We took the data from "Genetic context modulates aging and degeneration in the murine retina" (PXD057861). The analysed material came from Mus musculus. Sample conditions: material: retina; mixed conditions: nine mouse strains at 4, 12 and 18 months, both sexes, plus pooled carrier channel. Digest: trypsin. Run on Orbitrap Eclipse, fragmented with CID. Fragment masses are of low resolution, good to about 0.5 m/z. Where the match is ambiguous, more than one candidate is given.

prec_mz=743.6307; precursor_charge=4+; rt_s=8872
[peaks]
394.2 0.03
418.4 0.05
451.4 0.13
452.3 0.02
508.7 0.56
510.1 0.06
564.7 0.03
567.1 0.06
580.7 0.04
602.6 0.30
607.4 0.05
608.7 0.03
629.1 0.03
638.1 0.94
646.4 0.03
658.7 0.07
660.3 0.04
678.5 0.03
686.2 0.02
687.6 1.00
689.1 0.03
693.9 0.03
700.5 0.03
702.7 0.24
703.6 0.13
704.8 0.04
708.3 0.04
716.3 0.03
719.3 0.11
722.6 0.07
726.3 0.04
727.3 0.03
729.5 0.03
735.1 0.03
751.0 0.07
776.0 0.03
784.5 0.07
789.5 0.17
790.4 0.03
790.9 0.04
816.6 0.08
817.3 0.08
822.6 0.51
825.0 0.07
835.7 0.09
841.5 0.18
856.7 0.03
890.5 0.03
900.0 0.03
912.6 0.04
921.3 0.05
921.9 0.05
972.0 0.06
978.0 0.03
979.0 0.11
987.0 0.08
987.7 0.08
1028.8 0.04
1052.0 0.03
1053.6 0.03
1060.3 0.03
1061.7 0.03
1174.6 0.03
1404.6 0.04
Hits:
  [+304.2071]-IPDWC[+57.0215]SLNNPPLEMMFDVGK[+304.2071] (90%)
Modified residues: a TMTpro tag on the N-terminus, carbamidomethylation on C5 and a TMTpro tag on K20 | Elemental formula: C121[13C]14H209N27[15N]4O37S3 | Theoretical neutral mass: 2970.4939 Da | Matched intensity: 40% | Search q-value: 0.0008 | Protein match: Actin-related protein 10 (Actr10, Q9QZB7) | Taxon: Mus musculus | Measured neutral mass: 2970.494 Da
Identified fragments: {"y1": 451.4, "y2": 508.7, "y3": 607.4, "y4": 722.6, "y9(2+)": 687.6, "y11(2+)": 784.5, "y12(2+)": 841.5, "b1": 418.4, "b4": 816.6, "b12(2+)": 856.7, "b14(2+)": 987.0, "a3": 602.6, "y1 13C": 452.3}